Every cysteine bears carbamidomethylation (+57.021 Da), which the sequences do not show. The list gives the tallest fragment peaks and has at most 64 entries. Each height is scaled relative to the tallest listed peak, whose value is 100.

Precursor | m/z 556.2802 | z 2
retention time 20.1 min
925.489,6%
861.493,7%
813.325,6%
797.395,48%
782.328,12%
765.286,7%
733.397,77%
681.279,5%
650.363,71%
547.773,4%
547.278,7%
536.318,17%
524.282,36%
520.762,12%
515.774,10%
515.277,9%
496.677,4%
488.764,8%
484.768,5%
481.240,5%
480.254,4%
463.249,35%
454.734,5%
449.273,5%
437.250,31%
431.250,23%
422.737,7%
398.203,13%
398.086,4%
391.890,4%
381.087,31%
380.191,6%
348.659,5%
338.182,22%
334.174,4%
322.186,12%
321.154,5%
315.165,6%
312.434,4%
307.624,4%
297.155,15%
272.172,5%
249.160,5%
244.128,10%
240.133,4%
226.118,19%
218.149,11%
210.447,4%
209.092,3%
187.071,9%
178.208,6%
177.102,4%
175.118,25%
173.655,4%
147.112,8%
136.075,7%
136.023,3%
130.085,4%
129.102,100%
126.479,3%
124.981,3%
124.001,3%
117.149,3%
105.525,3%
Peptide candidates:
  ADKM[Oxidation]NVVYR (99%)
Mods: oxidation on M4
Chemical formula: C47H78N14O15S
Calculated monoisotopic mass: 1110.5492 Da
Precursor error: -3.0 ppm
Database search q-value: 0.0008
Organism: Flavobacterium johnsoniae
Precursor neutral mass: 1110.546 Da
Residues whose order the peaks leave open: none
Marked peaks:
925.489,6% y7
861.493,7% y7-CH4SO
813.325,6% ?
797.395,48% y6
782.328,12% ?
765.286,7% ?
733.397,77% y6-CH4SO
681.279,5% ?
650.363,71% y5
547.773,4% p-NH3²⁺
547.278,7% p-H2O²⁺
536.318,17% y4
524.282,36% p-CH4SO²⁺
520.762,12% y8²⁺
515.774,10% ?
515.277,9% ?
496.677,4% ?
488.764,8% y8-CH4SO²⁺
484.768,5% ?
481.240,5% ?
480.254,4% ?
463.249,35% y7²⁺
454.734,5% y7-NH3²⁺
449.273,5% ?
437.250,31% y3
431.250,23% y7-CH4SO²⁺
422.737,7% ?
398.203,13% b4-CH4SO
398.086,4% ?
391.890,4% ?
381.087,31% ?
380.191,6% ?
348.659,5% ?
338.182,22% y2
334.174,4% ?
322.186,12% ?
321.154,5% y2-NH3
315.165,6% b3
312.434,4% ?
307.624,4% ?
297.155,15% b3-H2O
272.172,5% ?
249.160,5% ?
244.128,10% ?
240.133,4% ?
226.118,19% ?
218.149,11% ?
210.447,4% ?
209.092,3% ?
187.071,9% b2
178.208,6% ?
177.102,4% ?
175.118,25% y1
173.655,4% ?
147.112,8% ?
136.075,7% imm Y
136.023,3% ?
130.085,4% ?
129.102,100% ?
126.479,3% ?
124.981,3% ?
124.001,3% ?
117.149,3% ?
105.525,3% ?

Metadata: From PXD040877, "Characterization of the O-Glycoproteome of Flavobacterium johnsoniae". Organism: Flavobacterium johnsoniae UW101. Sample conditions: strain: UW101; extract: SDS-PAGE gel bands, trypsin digest. The protein sample was treated with trypsin for digestion. The instrument was Orbitrap Fusion Lumos.